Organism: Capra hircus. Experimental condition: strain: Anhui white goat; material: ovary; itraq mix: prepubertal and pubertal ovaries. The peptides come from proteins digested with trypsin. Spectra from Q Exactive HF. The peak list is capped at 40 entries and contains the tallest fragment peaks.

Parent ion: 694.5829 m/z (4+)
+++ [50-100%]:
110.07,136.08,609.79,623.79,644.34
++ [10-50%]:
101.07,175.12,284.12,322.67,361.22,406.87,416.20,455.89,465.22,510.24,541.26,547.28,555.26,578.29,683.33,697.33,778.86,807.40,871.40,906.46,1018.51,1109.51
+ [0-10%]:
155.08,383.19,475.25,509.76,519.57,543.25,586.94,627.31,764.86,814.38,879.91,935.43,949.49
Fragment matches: 175.12 y1 | 361.22 y3 | 547.28 y5 | 644.34 y6 | 322.67 y6++ | 807.40 y7 | 906.46 y8 | 949.49 b5 | 475.25 b5++ | 1109.51 b6 | 555.26 b6++ | 623.79 b7++ | 416.20 b7+++ | 697.33 b8++ | 465.22 b8+++ | 778.86 b9++ | 519.57 b9+++ | 814.38 b10++ | 543.25 b10+++ | 871.40 b12++ | 935.43 b13++ | 627.31 y6-NH3 | 683.33 y13-NH3++ | 155.08 internal-PG | 284.12 internal-PGE | 383.19 internal-PGEV | 101.07 immonium Q | 110.07 immonium H | 136.08 immonium Y
ID: (+304.21)-TREEEC(+57.02)HFYAGGQVYPGEVSR (prob. 0.99)
Modifications: an iTRAQ 8-plex tag on the N-terminus and carbamidomethylation on C6 | Chemical formula: C113[13C]7H179N34[15N]O39S | Theoretical neutral mass: 2774.3025 Da | Precursor error: -0.0 ppm | Share of listed intensity explained: 78% | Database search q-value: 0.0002 | Residues the ladder does not order: T1-E5, G17-E18, V19-S20